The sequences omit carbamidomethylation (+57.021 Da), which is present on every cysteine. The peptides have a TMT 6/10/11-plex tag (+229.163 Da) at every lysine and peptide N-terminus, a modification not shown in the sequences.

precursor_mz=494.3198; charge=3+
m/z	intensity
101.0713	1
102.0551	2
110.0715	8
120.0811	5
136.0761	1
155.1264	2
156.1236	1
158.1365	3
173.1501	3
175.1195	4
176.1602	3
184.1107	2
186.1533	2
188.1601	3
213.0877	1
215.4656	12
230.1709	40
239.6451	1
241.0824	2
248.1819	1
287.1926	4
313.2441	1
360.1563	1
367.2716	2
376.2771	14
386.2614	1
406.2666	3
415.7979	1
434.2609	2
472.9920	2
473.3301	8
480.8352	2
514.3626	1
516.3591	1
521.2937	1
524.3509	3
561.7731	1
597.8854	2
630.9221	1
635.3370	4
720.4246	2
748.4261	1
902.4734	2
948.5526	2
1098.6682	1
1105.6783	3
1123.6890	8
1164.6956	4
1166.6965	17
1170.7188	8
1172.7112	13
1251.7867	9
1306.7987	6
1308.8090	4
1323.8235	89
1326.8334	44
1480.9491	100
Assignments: 120.08 (imm. F), 230.17 (cleaved tag), 287.19 (b1), 367.27 (y2++), 376.28 (y1), 406.27 (a2), 434.26 (b2), 480.84 (y4++), 521.29 (b3), 524.35 (y5++), 597.89 (y6++), 635.34 (b4), 720.42 (a5), 748.43 (b5), 1105.68 (b6), 1480.95 (p)
ID: GFSNLKK
Reliability: 0.90
Lower-ranked matches: none in contention
Elemental formula: C60[13C]12H120N13[15N]3O16
Calculated mass: 1479.9382 Da
Precursor error: -0.4 ppm
Matched intensity: 40%
Protein: C-1-tetrahydrofolate synthase, cytoplasmic (MTHFD1, P11586)
Taxon: Homo sapiens

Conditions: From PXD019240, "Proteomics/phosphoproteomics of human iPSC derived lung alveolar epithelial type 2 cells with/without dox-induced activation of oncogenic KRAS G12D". The sample is from Homo sapiens. Experimental condition: strain: iPSC line with NKX2-1 GFP and SFTPC tdTomato reporters; material: iPSC-derived alveolar epithelial type 2 cells; genotype: doxycycline-inducible KRAS G12D in AAVS1; extract: whole proteome; tmt mix: doxycycline vs vehicle. The enzyme used for digestion was trypsin. For these measurements the instrument was Q Exactive HF-X. Processing: isotope clusters collapsed and converted to charge 1; other peaks left as measured.